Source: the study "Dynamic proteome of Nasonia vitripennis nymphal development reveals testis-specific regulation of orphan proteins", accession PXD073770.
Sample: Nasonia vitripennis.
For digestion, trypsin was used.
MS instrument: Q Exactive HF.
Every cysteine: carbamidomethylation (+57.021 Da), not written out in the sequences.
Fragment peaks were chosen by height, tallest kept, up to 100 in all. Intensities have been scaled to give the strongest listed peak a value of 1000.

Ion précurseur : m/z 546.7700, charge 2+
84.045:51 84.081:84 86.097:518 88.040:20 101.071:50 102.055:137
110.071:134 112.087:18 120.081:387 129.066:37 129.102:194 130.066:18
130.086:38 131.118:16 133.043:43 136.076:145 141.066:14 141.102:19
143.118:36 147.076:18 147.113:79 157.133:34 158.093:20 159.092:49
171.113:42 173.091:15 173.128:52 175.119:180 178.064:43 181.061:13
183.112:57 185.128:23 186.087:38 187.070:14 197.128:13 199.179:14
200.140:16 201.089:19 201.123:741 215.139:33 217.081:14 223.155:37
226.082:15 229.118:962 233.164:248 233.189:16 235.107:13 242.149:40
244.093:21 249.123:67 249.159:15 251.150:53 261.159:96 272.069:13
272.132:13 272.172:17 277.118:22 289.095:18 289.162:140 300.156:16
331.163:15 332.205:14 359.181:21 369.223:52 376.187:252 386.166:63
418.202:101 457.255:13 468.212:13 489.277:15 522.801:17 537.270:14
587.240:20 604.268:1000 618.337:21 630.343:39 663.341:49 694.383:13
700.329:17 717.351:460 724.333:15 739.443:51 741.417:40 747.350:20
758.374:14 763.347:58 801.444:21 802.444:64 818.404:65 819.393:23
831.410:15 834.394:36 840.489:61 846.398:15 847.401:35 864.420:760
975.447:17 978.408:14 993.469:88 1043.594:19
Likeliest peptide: VEFLGEENR, probability 99%
Modified residues: none | Mass error: +0.6 ppm | Cleavages seen: 7 of 8 | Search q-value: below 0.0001 | Taxon: Nasonia vitripennis | Observed mass: 1091.525 Da | Order not shown by the fragments: G5-E6
Explained peaks: 84.045 imm(E-H2O), 86.097 imm(L/I), 102.055 imm(E), 112.087 imm(R-NH3), 120.081 imm(F), 143.118 int(LG-CO), 158.093 y1-NH3, 171.113 int(LG), 175.119 y1, 187.070 int(GE), 201.123 a2, 226.082 int(EN-H2O), 229.118 b2, 233.164 int(FL-CO), 244.093 int(EN), 249.123 int(EF-CO), 261.159 int(FL), 272.132 y2-NH3, 277.118 int(EF), 289.162 y2, 300.156 int(LGE), 359.181 y6++, 376.187 b3, 418.202 y3, 587.240 y5-NH3, 604.268 y5, 700.329 y6-NH3, 717.351 y6, 847.401 y7-NH3, 864.420 y7, 975.447 y8-H2O, 993.469 y8